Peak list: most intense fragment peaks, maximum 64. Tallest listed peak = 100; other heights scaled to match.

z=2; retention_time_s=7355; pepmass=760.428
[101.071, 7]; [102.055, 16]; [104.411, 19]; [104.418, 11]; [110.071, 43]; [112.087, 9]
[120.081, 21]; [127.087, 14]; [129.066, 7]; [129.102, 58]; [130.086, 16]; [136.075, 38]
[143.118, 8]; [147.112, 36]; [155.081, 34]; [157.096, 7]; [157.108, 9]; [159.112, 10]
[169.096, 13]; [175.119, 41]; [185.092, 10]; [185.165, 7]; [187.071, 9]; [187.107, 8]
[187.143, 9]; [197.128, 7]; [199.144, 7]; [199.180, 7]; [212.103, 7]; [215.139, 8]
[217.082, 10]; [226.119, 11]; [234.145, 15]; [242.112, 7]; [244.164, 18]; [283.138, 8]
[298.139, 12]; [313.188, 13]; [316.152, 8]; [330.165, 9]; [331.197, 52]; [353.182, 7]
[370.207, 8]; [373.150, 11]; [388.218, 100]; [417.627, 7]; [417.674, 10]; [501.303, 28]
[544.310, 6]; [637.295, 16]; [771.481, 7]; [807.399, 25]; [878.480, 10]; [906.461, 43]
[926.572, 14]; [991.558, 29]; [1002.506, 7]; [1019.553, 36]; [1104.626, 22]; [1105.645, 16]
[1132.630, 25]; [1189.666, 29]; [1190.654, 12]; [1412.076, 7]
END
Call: RYTSEIGVIIGPSK
Match probability: 99%
Modified residues: none; Monoisotopic mass: 1518.8406 Da; Protein match: Glutamate dehydrogenase (gdhA, A0ABR4RHF3); Protein positions: 140-153; Organism: Bordetella bronchiseptica; Residues whose order the peaks leave open: R1-E5, I6-G7
Fragment matches:
| m/z | ion |
|---|---|
| 102.06 | Imm-E |
| 112.09 | Imm-R-NH3 |
| 127.09 | internal GP-CO |
| 129.10 | y1-H2O |
| 130.09 | y1-NH3 |
| 136.08 | Imm-Y |
| 147.11 | y1 |
| 155.08 | internal GP |
| 157.10 | internal GV |
| 185.09 | internal PS |
| 217.08 | internal SE |
| 234.15 | y2 |
| 242.11 | internal GPS |
| 313.19 | y3-H2O |
| 330.17 | internal SEI |
| 331.20 | y3 |
| 370.21 | y4-H2O |
| 388.22 | y4 |
| 501.30 | y5 |
| 637.30 | b5 |
| 807.40 | b7 |
| 906.46 | b8 |
| 991.56 | a9 |
| 1019.55 | b9 |
| 1132.63 | b10 |
| 1189.67 | b11 |

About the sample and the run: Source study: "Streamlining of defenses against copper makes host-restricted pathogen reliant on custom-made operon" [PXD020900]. The sample was sourced from Bordetella bronchiseptica. Experimental condition: material: cells; medium: Stainer-Scholte medium. Protein digestion was performed with trypsin. Instrument | Q Exactive.